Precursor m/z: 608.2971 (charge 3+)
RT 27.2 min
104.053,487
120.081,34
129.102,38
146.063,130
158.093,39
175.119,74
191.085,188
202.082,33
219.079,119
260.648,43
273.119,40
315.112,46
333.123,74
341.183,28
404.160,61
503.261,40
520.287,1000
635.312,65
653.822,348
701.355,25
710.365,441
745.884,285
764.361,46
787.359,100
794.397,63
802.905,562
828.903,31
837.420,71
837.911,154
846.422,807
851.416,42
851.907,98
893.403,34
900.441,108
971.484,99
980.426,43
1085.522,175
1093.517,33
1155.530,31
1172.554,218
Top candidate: MSNALGRLSEEDPTFR - 99%
Modified residues: none | Precursor mass error: +0.8 ppm | Cleavages seen: 12 of 15 | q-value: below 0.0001 | From protein: Elongation factor G (fusA, B2UMU2) | Position in protein: 446-461 | Neutral mass: 1821.869 Da | Order taken from the database: G6-R7, P13-F15
Marked peaks:
- y1 +R, 175.12
- y4 +PTF, 520.29
- y4++, 260.65
- y5 +D, 635.31
- y6 +E, 764.36
- y7 +E, 893.40
- y8 +S, 980.43
- y9 +L, 1093.52
- y11++ +GR, 653.82
- y12++ +L, 710.37
- y13++ +A, 745.88
- y14++ +N, 802.91
- y15++ +S, 846.42
- b2 +MS, 219.08
- b3 +N, 333.12
- b4 +A, 404.16
- y1-NH3, 158.09
- y4-NH3, 503.26
- y12-H2O++, 701.36
- y14-NH3++, 794.40
- y15-H2O++, 837.42
- y15-NH3++, 837.91
- b3-H2O, 315.11
- a2, 191.09
- int SN, 202.08
- int SNA, 273.12
- immonium M, 104.05
- immonium F, 120.08

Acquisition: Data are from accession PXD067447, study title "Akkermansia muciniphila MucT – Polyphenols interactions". Source species: Akkermansia muciniphila ATCC BAA-835. The sample: strain: MucT (ATCC BAA-835); material: cells; medium: basal medium; treatment: vehicle control; time: 12 h. Digestion enzyme: trypsin. The measurements used Orbitrap Exploris 480 as the mass spectrometer and HCD for fragmentation.